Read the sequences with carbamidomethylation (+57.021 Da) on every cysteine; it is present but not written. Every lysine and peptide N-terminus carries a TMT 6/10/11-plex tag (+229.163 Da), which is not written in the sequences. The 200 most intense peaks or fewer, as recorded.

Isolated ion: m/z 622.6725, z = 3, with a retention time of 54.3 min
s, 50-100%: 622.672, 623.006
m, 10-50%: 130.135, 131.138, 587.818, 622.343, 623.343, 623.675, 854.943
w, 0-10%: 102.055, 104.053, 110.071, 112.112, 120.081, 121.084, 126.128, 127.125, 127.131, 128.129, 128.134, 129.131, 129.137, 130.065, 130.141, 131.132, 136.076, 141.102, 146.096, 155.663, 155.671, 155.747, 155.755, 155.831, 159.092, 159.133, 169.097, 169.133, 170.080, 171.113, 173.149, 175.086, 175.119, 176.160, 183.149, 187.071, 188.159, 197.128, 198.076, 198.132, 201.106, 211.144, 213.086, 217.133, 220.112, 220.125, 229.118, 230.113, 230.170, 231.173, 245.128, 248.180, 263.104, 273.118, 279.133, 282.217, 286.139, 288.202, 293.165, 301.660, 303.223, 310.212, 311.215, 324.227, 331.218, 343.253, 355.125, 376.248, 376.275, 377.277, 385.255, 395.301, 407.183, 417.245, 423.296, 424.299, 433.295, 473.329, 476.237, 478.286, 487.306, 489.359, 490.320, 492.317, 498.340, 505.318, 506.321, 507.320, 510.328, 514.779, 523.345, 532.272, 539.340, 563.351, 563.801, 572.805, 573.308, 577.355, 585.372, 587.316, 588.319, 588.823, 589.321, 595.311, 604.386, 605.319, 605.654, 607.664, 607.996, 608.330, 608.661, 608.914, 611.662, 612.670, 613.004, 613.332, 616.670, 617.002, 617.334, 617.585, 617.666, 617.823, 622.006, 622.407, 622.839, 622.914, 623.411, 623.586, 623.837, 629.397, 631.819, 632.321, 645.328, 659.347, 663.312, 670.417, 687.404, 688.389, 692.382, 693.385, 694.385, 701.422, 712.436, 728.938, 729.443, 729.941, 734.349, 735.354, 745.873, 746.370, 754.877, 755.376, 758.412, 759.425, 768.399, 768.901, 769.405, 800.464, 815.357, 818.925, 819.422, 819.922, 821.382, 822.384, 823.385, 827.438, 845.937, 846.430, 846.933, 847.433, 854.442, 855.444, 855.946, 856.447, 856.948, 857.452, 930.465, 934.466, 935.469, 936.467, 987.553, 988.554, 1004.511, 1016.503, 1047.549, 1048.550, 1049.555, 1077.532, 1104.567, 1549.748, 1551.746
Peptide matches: unknown
Neutral mass: 1864.996 Da

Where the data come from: The sample was sourced from Oceanidesulfovibrio marinus. The sample: run type: fraction series; strain: CS1; material: cells. Proteolysis was carried out with trypsin. The instrument in this experiment was Q Exactive Plus; ions were fragmented by HCD.